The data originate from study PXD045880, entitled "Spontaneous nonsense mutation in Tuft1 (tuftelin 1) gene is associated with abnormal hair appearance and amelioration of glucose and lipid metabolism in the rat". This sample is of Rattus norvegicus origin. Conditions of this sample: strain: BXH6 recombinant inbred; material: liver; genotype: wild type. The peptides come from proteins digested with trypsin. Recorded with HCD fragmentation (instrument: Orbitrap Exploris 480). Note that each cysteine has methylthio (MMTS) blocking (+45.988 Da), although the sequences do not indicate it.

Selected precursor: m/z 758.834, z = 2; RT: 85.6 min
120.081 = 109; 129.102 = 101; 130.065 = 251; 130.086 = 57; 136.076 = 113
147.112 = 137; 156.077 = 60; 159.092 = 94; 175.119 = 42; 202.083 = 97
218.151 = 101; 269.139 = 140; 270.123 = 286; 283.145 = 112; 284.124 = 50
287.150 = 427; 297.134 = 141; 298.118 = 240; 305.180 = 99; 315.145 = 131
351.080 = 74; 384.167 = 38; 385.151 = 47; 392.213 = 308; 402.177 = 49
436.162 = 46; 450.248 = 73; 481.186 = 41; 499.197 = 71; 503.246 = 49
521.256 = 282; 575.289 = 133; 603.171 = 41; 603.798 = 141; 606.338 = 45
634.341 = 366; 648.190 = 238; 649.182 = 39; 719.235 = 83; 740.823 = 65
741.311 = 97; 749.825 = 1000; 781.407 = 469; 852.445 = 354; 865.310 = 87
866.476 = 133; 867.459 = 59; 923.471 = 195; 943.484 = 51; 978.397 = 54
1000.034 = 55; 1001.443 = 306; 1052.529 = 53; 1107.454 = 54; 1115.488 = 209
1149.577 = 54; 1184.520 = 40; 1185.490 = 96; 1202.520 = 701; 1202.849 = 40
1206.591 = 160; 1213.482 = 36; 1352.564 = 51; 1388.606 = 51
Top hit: QWSNCAFLESSAK
ID confidence: 99%
PTMs: only the fixed ones; Monoisotopic mass: 1515.6486 Da; Species: Rattus norvegicus; Residues the ladder does not order: none
Ions assigned: [(120.081, "Imm-F"), (129.102, "y1-H2O"), (130.086, "y1-NH3"), (147.112, "y1"), (159.092, "Imm-W"), (202.083, "int. SN"), (218.151, "y2"), (287.150, "a2"), (297.134, "b2-H2O"), (298.118, "b2-NH3"), (305.180, "y3"), (315.145, "b2"), (351.080, "int. SNC"), (384.167, "b3-H2O"), (385.151, "b3-NH3"), (392.213, "y4"), (402.177, "b3"), (499.197, "b4-NH3"), (503.246, "y5-H2O"), (521.256, "y5"), (634.341, "y6"), (648.190, "b5-NH3"), (719.235, "b6-NH3"), (749.825, "parent-H2O++"), (781.407, "y7"), (852.445, "y8"), (865.310, "b7-H2O"), (978.397, "b8-H2O"), (1001.443, "y9"), (1115.488, "y10"), (1184.520, "y11-H2O"), (1185.490, "y11-NH3"), (1202.520, "y11"), (1388.606, "y12")]
Looks chimeric with: FYGPEGPYGVFAGR [z=2] - y1 175.119, y4 450.248, y6 606.338, y9 923.471, y12 1206.591